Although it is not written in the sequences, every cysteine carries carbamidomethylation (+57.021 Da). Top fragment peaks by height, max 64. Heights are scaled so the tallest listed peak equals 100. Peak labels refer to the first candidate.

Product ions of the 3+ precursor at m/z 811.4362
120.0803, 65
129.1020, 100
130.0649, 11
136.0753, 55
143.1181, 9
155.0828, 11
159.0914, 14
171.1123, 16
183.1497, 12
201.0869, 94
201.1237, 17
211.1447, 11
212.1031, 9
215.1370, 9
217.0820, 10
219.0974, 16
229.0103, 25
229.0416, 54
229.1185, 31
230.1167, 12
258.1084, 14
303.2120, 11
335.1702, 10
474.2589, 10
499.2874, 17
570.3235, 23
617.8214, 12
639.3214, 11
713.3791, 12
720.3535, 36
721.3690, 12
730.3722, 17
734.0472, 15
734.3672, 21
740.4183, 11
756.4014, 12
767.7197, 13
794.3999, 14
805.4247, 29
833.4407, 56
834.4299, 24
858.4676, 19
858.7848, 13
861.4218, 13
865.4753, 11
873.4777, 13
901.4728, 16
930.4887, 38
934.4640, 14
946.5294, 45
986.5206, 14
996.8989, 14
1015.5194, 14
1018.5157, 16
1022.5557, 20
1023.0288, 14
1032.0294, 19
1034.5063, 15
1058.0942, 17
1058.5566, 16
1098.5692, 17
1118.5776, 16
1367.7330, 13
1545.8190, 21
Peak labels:
m/z 219.0974: y2
m/z 720.3535: b6
m/z 833.4407: b7
m/z 946.5294: b8
m/z 1545.8190: b14
m/z 930.4887: b17²⁺
m/z 1022.5557: b19²⁺
m/z 201.0869: y2-H2O
m/z 805.4247: precursor-H2O³⁺
m/z 136.0753: imm. Y
Sequence: KEEYAVLISEAQAIKADLAAVEA
Estimated probability: 90%
Modified residues: none
Molecular formula: C108H178N26O37
Calculated monoisotopic mass: 2431.2846 Da
Intensity explained: 30%
Backbone bonds with an ion: 7 of 22
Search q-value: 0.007
Stretches of unproven order: K1-V6, S9-I14, K15-D17, L18-A19, A20-V21, E22-A23

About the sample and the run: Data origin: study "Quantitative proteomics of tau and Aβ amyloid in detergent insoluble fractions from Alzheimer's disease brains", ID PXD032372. Origin (species): Homo sapiens. Sample details: material: frontal cortex; clinical group: Alzheimer's disease. Cleavage enzyme: Lys-N. The mass spectrometer used was Orbitrap Eclipse, with HCD as the fragmentation method.